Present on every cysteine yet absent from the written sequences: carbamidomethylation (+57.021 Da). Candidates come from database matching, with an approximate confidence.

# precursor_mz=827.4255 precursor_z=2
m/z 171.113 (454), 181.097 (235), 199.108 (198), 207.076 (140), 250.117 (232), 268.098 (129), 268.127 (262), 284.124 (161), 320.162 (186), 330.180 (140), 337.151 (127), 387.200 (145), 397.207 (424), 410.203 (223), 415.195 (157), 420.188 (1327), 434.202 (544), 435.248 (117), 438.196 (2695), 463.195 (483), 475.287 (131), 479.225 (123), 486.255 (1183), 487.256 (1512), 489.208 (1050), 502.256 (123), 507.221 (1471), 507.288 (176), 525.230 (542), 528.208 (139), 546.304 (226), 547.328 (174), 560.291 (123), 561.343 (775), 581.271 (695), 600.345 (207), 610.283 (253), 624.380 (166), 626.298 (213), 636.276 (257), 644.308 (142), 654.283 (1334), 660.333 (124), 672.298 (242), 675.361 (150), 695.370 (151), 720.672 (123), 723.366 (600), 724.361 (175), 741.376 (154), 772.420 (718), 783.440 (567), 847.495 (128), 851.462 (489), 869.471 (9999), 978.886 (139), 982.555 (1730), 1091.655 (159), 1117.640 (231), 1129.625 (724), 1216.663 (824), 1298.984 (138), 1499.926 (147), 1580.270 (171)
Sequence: (-17.03)-QGAPTSFLPPEASQLK (0.99)
Modified residues: cyclisation to pyroglutamate on the N-terminus | Backbone bonds with an ion: 8 of 15 | Protein match: Heterogeneous nuclear ribonucleoprotein U-like protein 1 (HNRNPUL1, Q9BUJ2) | Neutral mass: 1652.836 Da | Stretches of unproven order: Q1-P4, E11-A12, S13-K16
Peaks accounted for: [(475.287, "y4"), (675.361, "y6"), (772.420, "y7"), (869.471, "y8"), (982.555, "y9"), (1129.625, "y10"), (1216.663, "y11"), (337.151, "b4"), (438.196, "b5"), (525.230, "b6"), (672.298, "b7"), (851.462, "y8-H2O"), (420.188, "b5-H2O"), (507.221, "b6-H2O"), (654.283, "b7-H2O"), (410.203, "a5"), (644.308, "a7"), (171.113, "PT-CO internal"), (181.097, "PT-H2O internal"), (199.108, "PT internal"), (610.283, "PPEASQ internal")]

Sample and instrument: organism=Homo sapiens. Recorded for this sample: strain: NB4; material: cells; medium: RPMI-1640; method: label-free nanoLC-MS/MS, Q Exactive, Top10 HCD. The digestion used trypsin. Spectra were acquired by HCD fragmentation.